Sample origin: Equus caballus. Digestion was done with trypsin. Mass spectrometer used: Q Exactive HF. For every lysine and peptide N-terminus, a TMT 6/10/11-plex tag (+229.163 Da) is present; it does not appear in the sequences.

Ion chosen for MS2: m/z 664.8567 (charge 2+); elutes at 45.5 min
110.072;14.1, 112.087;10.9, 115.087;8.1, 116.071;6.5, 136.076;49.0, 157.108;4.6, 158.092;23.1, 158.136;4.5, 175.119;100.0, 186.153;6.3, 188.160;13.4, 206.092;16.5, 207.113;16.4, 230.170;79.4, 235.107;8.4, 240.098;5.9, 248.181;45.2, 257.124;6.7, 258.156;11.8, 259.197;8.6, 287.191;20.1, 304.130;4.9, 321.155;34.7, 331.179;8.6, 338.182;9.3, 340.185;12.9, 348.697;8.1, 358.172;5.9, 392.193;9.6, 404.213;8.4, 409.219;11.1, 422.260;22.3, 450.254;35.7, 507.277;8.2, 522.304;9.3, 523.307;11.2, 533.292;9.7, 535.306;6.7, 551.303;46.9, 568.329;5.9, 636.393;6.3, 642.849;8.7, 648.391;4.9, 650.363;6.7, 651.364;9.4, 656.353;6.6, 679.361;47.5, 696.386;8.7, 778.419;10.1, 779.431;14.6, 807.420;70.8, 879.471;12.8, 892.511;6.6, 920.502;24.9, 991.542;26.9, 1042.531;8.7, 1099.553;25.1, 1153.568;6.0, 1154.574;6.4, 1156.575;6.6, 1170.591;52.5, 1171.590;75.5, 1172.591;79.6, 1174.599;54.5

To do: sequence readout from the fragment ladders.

Taking the precursor at m/z 664.8567 with its charge of 2+, we get a neutral mass of 1327.699 Da.

y ladder from the C-terminus, baseline water + proton = 19.018:
y1 175.119: +156.101 = R
y2 338.182: +163.063 = Y
y3 409.219: +71.037 = A
y4 522.304: +113.085 = L/I
y5 650.363: +128.059 = Q
y6 778.419: +128.056 = Q
y7 879.471: +101.052 = T
y8 1042.531: +163.060 = Y
Taking the last y ion from MH+ leaves 286.18 = G with the terminal +229.16

The b series is read from the N-terminus and starts from a proton (1.007):
b1 287.191: +286.184 = G with the terminal +229.16
b2 450.254: +163.063 = Y
b3 551.303: +101.049 = T
b4 679.361: +128.058 = Q
b5 807.420: +128.059 = Q
b6 920.502: +113.082 = L/I
b7 991.542: +71.040 = A
Remainder from the last b ion to MH+ minus water: 319.15 = possibly R + Y (order not shown)

The matched peptide reads GYTQQLAYR and has a calculated mass of 1327.709 Da. The mass differences alone cannot distinguish L from I.

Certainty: 99%
Ion assignments: 112.087 -> imm(R-NH3) | 136.076 -> imm(Y) | 157.108 -> y1-H2O | 158.092 -> y1-NH3 | 175.119 -> y1 | 207.113 -> int(AY-CO) | 230.170 -> cleaved tag | 235.107 -> int(AY) | 257.124 -> int(QQ) | 259.197 -> a1 | 287.191 -> b1 | 321.155 -> y2-NH3 | 338.182 -> y2 | 358.172 -> int(TQQ) | 392.193 -> y3-NH3 | 409.219 -> y3 | 422.260 -> a2 | 450.254 -> b2 | 522.304 -> y4 | 523.307 -> a3 | 533.292 -> b3-H2O | 551.303 -> b3 | 650.363 -> y5 | 651.364 -> a4 | 656.353 -> precursor-NH3++ | 679.361 -> b4 | 778.419 -> y6 | 779.431 -> a5 | 807.420 -> b5 | 879.471 -> y7 | 892.511 -> a6 | 920.502 -> b6 | 991.542 -> b7 | 1042.531 -> y8